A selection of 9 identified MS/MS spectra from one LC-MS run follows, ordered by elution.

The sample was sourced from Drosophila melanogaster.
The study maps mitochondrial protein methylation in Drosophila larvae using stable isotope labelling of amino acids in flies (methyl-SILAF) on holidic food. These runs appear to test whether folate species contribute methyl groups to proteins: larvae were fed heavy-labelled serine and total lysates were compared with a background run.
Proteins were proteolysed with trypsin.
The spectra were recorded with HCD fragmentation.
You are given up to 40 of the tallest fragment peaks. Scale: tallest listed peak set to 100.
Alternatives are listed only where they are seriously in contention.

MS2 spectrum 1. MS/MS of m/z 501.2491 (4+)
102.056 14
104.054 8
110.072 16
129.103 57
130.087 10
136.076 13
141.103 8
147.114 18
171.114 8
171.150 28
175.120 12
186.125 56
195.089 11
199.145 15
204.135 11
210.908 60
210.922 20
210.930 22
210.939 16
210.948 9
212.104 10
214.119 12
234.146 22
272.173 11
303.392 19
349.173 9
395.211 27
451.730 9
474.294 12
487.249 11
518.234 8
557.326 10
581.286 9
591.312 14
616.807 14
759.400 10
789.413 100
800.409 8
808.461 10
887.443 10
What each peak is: 129.103 -> y1-H2O+; 171.150 -> a2+; 234.146 -> y2+; 147.114 -> y1+; 110.072 -> H immonium; 199.145 -> b2+; 102.056 -> E immonium; 616.807 -> y11++; 130.087 -> y1-NH3+; 349.173 -> y3+; 581.286 -> y10++; 104.054 -> M immonium
Likeliest peptide: VVEPNTEATGM(ox)ELHKDSK isolated at M+1 [probable]

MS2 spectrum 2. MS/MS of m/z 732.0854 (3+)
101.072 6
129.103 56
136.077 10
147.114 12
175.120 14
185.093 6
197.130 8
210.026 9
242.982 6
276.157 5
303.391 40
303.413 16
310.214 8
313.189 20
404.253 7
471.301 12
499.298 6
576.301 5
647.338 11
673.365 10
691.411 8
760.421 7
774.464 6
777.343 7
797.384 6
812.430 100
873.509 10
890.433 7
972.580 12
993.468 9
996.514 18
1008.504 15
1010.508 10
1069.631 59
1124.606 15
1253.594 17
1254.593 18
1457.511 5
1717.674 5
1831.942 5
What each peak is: 812.430 -> b8+; 1069.631 -> y10+; 129.103 -> y1-H2O+; 313.189 -> internal PSK; 996.514 -> b10+; 1124.606 -> b11+; 147.114 -> y1+; 972.580 -> y9+; 647.338 -> y6+; 873.509 -> y8+; 197.130 -> internal PV; 691.411 -> y13++; 310.214 -> internal PVL; 760.421 -> y7+; 404.253 -> y3+; 185.093 -> internal PS; 499.298 -> b5+; 276.157 -> y2+; 576.301 -> y5+
Likeliest peptide: LRGATPTDPSKPVLLAGDKEK isolated at M+1 [secure]

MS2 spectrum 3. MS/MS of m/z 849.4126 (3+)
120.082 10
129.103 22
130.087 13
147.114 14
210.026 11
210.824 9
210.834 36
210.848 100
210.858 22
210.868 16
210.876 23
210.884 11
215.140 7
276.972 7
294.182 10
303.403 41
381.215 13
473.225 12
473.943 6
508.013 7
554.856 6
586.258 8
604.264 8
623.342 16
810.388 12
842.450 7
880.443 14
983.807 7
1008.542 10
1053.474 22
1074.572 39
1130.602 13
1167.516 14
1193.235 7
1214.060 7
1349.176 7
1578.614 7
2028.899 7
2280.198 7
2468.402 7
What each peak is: 1053.474 -> b9+; 129.103 -> y1-H2O+; 623.342 -> y5+; 1167.516 -> b10+; 147.114 -> y1+; 880.443 -> y7+; 130.087 -> y1-NH3+; 381.215 -> y3+; 810.388 -> b7+; 294.182 -> y2+; 1008.542 -> y8+; 120.082 -> F immonium
Likeliest peptide: PRNQNAEQDNPC(cam)LKEQELSFK isolated at M+1 [probable]

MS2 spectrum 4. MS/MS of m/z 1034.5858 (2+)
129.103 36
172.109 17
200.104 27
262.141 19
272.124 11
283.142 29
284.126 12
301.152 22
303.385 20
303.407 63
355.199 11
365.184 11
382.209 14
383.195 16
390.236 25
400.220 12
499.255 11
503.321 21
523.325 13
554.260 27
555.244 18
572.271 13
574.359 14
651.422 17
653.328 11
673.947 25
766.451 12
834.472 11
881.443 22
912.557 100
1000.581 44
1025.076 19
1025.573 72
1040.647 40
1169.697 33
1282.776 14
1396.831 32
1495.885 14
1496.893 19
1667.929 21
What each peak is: 912.557 -> y9+; 1025.573 -> p-NH3++; 1040.647 -> y10+; 129.103 -> y1-H2O+; 1169.697 -> y11+; 1396.831 -> y13+; 283.142 -> b3-H2O+; 554.260 -> b6-H2O+; 200.104 -> b2+; 390.236 -> y3+; 301.152 -> b3+; 881.443 -> b9-NH3+; 503.321 -> y4+; 1667.929 -> y16+; 1496.893 -> y14+ isotope; 1025.076 -> p-H2O++; 262.141 -> y2+; 555.244 -> b6-NH3+; 172.109 -> a2+; 383.195 -> b4-NH3+; 382.209 -> b4-H2O+; 574.359 -> y5+; 1495.885 -> y14+; 1282.776 -> y12+; 523.325 -> internal PGALAL; 572.271 -> b6+; 284.126 -> b3-NH3+; 400.220 -> b4+; 355.199 -> internal EKP; 272.124 -> internal VGD; 834.472 -> y16++; 653.328 -> b7-H2O+
Likeliest peptide: QATVGDVNIEKPGALALKDK isolated at M+1 [secure]

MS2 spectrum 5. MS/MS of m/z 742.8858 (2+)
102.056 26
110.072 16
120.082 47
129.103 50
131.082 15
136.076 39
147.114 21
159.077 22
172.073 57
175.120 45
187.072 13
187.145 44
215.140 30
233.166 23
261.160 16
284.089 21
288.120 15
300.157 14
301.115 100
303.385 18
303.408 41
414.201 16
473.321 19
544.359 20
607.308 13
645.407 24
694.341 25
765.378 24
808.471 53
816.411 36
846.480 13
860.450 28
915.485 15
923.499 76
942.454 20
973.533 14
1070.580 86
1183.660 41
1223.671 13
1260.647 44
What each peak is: 301.115 -> b3+; 923.499 -> y8+; 172.073 -> b2+; 808.471 -> y7+; 120.082 -> F immonium; 175.120 -> y1+; 1183.660 -> y10+; 136.076 -> Y immonium; 102.056 -> E immonium; 645.407 -> y6+; 233.166 -> internal LF-CO; 159.077 -> internal GE-CO; 284.089 -> b3-NH3+; 544.359 -> y5+; 473.321 -> y4+; 414.201 -> b4+; 261.160 -> internal LF; 300.157 -> internal GEL; 187.072 -> internal GE
Likeliest peptide: NGELFDYTAGLKR isolated at M+1 [secure]

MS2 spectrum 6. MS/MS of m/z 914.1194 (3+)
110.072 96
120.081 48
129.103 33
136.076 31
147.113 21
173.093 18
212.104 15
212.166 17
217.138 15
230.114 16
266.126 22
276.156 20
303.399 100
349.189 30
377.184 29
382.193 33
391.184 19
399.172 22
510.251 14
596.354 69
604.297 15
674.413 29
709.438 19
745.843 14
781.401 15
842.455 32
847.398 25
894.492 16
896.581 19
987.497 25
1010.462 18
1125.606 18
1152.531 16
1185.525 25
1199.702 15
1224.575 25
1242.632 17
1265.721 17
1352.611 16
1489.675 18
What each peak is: 110.072 -> H immonium; 382.193 -> b3+; 129.103 -> y1-H2O+; 136.076 -> Y immonium; 377.184 -> internal AAAY; 847.398 -> y7+; 147.113 -> y1+; 276.156 -> y2+; 391.184 -> y3+; 1489.675 -> y13+; 1010.462 -> y8+; 894.492 -> b8+; 1152.531 -> y10+; 1352.611 -> y12+; 217.138 -> a2+; 781.401 -> b7+; 604.297 -> y5+; 510.251 -> b4+
Likeliest peptide: LMHQASLLGEAVHEAAAYGWNVDEK isolated at M+1 [secure]

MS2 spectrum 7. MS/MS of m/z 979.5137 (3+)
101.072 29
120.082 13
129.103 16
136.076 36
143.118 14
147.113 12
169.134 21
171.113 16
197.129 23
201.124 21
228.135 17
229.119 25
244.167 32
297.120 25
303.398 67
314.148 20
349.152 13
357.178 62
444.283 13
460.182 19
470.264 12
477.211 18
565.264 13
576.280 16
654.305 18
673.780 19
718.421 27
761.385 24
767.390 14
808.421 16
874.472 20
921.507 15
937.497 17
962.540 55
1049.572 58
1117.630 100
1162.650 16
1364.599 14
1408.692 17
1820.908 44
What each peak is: 1117.630 -> y10+; 136.076 -> Y immonium; 244.167 -> y2+; 228.135 -> internal GIG; 171.113 -> b2+; 808.421 -> y7+; 129.103 -> y1-H2O+; 921.507 -> y8+; 143.118 -> a2+; 1364.599 -> b12+; 349.152 -> internal YAN; 120.082 -> F immonium; 147.113 -> y1+
Likeliest peptide: VALEFHDGM(ox)YANLGIGIPVLSSNYIPK isolated at M+2 [probable]

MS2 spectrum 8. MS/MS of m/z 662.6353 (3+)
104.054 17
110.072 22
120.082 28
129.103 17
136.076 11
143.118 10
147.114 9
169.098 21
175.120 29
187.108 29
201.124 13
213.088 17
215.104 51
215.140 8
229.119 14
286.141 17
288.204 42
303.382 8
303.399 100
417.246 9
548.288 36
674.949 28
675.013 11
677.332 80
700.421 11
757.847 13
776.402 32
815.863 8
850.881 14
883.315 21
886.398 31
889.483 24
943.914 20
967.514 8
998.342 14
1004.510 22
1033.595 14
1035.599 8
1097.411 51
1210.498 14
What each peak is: 677.332 -> y5+; 215.104 -> b2+; 1097.411 -> b10+; 288.204 -> y2+; 548.288 -> y4+; 776.402 -> y6+; 886.398 -> y15++; 187.108 -> a2+; 175.120 -> y1+; 889.483 -> y7+; 1004.510 -> y8+; 883.315 -> b8+; 943.914 -> y16++; 286.141 -> b3+; 104.054 -> M immonium; 1210.498 -> b11+; 850.881 -> y14++; 229.119 -> internal DL; 757.847 -> y12++; 201.124 -> internal DL-CO; 417.246 -> y3+
Likeliest peptide: VDAADEEMVDLVEMEIR with a sodium ion in place of a proton (+21.982 Da); the site is not settled [probable]

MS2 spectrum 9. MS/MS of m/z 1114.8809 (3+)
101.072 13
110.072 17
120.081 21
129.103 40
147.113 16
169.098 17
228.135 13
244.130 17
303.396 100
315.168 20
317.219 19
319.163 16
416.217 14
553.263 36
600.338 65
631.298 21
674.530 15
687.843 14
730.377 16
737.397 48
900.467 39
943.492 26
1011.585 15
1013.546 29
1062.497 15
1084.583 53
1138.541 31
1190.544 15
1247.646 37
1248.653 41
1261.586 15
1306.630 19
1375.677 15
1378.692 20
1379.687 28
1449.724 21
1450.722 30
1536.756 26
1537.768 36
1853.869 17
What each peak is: 600.338 -> y6+; 1084.583 -> y10+; 737.397 -> y7+; 1248.653 -> y11+ isotope; 129.103 -> y1-H2O+; 900.467 -> y8+; 1247.646 -> y11+; 1537.768 -> y14+ isotope; 1450.722 -> y13+ isotope; 1013.546 -> y9+; 1379.687 -> y12+ isotope; 1536.756 -> y14+; 1449.724 -> y13+; 631.298 -> b12++; 1378.692 -> y12+; 315.168 -> b3+; 317.219 -> y3+; 1853.869 -> y17+; 244.130 -> b2+; 110.072 -> H immonium; 730.377 -> b7+; 147.113 -> y1+; 1261.586 -> b12+; 1190.544 -> b11+; 1062.497 -> b10+; 416.217 -> b4+; 687.843 -> b13++; 101.072 -> Q immonium; 228.135 -> internal NI
Likeliest peptide: DKATSNIC(cam)TAQALLAN(deam)MSAMYAIYHGPEGLK isolated at M+2 [probable]